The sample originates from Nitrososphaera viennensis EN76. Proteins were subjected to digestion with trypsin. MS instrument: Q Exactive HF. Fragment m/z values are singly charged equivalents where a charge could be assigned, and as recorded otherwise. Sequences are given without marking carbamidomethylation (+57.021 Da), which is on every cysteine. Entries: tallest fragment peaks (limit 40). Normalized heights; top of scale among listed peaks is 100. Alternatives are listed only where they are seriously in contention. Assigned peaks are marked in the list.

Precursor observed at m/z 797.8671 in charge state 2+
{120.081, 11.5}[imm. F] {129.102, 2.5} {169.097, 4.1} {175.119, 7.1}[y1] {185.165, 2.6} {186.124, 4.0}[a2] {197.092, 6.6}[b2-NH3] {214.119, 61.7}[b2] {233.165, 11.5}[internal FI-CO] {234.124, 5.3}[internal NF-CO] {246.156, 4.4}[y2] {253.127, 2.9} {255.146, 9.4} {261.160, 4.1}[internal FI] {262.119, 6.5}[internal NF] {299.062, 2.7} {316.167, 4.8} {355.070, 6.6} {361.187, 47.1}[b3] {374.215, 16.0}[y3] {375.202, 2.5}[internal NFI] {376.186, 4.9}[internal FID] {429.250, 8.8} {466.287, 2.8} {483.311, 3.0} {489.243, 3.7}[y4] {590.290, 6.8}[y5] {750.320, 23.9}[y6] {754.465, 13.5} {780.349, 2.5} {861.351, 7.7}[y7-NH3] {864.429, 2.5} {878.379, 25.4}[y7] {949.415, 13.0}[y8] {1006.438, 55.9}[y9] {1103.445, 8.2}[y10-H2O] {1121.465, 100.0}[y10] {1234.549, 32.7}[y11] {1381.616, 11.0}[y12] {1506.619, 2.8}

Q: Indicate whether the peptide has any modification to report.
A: None to report.

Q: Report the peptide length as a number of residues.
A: Its length is 14 residues.

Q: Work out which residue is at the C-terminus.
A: Arginine (R).

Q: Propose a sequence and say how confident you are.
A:
1. VNFIDGAQCTDQAR, confident, 99%

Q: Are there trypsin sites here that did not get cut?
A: None present.

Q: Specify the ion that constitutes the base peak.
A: The ion at m/z 1121.465 is y10, corresponding to the last 10 residues (DGAQCTDQAR), charge 1+.

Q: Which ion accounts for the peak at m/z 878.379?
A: The peak at m/z 878.379 comes from y7, that is, the last 7 residues (QCTDQAR), charge 1+.

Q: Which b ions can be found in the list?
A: b2 and b3.